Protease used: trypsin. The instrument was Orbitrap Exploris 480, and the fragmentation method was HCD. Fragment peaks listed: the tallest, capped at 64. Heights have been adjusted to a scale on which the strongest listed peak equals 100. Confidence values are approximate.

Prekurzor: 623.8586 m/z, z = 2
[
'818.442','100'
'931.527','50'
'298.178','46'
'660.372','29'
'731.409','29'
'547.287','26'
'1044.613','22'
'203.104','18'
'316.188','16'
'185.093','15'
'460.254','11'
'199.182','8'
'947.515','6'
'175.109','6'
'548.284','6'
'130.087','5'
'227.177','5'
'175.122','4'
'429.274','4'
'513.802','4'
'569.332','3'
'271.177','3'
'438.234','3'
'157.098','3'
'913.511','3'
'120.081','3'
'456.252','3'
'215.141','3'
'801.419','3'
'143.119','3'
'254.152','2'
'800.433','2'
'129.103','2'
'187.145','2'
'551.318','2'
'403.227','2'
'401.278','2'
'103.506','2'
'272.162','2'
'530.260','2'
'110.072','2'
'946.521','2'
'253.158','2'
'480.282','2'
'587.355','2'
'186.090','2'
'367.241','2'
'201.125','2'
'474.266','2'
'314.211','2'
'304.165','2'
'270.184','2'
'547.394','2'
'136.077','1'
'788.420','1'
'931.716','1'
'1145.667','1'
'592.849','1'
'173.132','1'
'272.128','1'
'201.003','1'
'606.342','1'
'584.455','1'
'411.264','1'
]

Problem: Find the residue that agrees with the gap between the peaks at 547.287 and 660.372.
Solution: The residue matching the gap of 113.085 is leucine or isoleucine (L/I), residue mass 113.084.

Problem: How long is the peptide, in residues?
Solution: Number of residues: 12.

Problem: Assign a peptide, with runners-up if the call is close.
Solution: {"TTLLSAISGVER": "99%"}

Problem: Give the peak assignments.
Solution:
818.44  y8
931.53  y9
298.18  b3-H2O
660.37  y6
731.41  y7
547.29  y5
1044.61  y10
203.10  b2
316.19  b3
185.09  b2-H2O
460.25  y4
199.18  int LL-CO
175.11  a2
227.18  int LL
175.12  y1
429.27  b4
513.80  y10-H2O²⁺
569.33  b6-H2O
157.10  int GV
913.51  y9-H2O
215.14  int TL
801.42  y8-NH3
254.15  int LSA-H2O
800.43  y8-H2O
129.10  int GV-CO
187.15  int TL-CO
401.28  a4
272.16  int LSA
530.26  y5-NH3
201.13  int LS
314.21  int LLS
304.17  y2
1145.67  y11
411.26  b4-H2O